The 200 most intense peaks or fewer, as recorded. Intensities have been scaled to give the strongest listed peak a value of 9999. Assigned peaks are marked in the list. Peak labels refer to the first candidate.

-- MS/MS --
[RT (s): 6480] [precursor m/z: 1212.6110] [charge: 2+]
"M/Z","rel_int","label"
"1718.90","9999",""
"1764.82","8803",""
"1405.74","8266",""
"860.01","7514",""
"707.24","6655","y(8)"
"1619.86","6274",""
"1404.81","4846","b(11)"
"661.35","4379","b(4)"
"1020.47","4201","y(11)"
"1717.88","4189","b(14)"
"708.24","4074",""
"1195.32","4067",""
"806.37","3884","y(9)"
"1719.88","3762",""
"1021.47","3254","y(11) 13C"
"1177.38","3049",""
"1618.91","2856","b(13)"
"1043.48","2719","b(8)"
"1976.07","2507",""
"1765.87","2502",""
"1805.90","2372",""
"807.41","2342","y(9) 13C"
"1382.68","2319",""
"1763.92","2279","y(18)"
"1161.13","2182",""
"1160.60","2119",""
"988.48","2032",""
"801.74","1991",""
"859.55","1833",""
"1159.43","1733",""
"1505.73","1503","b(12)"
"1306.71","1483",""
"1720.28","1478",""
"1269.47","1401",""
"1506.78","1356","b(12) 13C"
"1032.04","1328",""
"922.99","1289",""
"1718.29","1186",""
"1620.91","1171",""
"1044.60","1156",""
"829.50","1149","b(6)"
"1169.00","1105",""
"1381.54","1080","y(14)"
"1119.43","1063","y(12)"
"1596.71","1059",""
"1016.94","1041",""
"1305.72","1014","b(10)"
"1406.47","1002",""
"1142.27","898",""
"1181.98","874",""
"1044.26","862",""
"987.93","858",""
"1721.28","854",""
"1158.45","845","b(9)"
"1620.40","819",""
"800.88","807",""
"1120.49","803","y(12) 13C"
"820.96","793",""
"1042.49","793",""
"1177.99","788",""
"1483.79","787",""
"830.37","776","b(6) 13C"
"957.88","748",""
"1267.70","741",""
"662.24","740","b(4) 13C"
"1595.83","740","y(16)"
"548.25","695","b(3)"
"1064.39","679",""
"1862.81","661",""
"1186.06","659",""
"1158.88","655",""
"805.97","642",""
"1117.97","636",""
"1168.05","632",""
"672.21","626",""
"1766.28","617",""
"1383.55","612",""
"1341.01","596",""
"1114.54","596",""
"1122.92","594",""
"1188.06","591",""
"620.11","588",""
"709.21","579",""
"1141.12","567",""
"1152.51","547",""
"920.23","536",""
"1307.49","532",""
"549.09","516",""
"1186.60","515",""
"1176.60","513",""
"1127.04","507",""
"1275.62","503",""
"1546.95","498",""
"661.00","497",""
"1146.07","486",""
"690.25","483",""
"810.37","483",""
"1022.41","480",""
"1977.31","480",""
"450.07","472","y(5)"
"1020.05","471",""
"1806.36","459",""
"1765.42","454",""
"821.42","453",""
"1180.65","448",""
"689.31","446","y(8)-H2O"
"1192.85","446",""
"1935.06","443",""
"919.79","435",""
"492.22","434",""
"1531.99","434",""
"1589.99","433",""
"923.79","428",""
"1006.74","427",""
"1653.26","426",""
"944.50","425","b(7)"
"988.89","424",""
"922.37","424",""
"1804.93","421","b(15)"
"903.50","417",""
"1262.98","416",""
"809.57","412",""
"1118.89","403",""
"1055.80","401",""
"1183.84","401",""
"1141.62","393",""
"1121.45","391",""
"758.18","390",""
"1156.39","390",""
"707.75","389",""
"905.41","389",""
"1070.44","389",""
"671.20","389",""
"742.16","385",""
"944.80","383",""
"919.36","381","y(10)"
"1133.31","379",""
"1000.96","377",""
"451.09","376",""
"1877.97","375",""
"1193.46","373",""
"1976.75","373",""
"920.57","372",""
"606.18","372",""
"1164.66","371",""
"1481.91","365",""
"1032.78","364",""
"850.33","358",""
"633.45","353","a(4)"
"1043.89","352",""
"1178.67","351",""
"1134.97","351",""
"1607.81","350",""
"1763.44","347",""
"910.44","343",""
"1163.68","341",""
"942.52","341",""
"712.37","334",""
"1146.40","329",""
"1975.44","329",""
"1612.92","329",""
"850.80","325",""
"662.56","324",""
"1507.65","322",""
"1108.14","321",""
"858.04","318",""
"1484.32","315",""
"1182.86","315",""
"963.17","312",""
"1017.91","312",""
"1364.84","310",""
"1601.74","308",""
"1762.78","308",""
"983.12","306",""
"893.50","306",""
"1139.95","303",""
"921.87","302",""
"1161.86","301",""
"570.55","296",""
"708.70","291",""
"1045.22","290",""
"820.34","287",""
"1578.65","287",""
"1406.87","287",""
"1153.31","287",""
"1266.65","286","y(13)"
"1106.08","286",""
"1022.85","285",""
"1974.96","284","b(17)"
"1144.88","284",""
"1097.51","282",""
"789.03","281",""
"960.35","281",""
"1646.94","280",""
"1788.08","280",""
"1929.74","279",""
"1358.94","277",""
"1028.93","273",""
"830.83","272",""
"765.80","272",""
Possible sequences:
- [TMTpro]-GEGLPADVDFVTLVSGLSDGGD, confident, 99%
Formula: C99[13C]7H167N23[15N]2O39 | Theoretical neutral mass: 2423.2029 Da | Intensity explained: 27% | Bonds covered: 13 of 21 | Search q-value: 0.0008 | Protein: FAD-binding protein (KY5_6674, A0A291QJE3) | Location: 378-399 | Taxon: Streptomyces formicae | Residues whose order the peaks leave open: G1-G3, P5-A6, G16-L17, S18-D22

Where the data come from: The sample derives from Streptomyces formicae. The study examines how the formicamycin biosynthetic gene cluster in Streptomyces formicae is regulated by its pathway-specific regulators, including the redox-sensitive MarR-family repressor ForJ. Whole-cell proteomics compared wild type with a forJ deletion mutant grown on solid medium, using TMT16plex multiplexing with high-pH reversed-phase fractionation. Biomass from SFM agar (5 days, cellophane) lysed in SDS, chloroform/methanol precipitation, trypsin digestion in SDC, TMT16plex labelling, pooled, high-pH reversed-phase fractionation, LC-MS/MS on Orbitrap Eclipse. Digestion: trypsin. MS2 spectra: CID, acquired on Orbitrap Eclipse. Fragment m/z values are accurate only to about 0.5.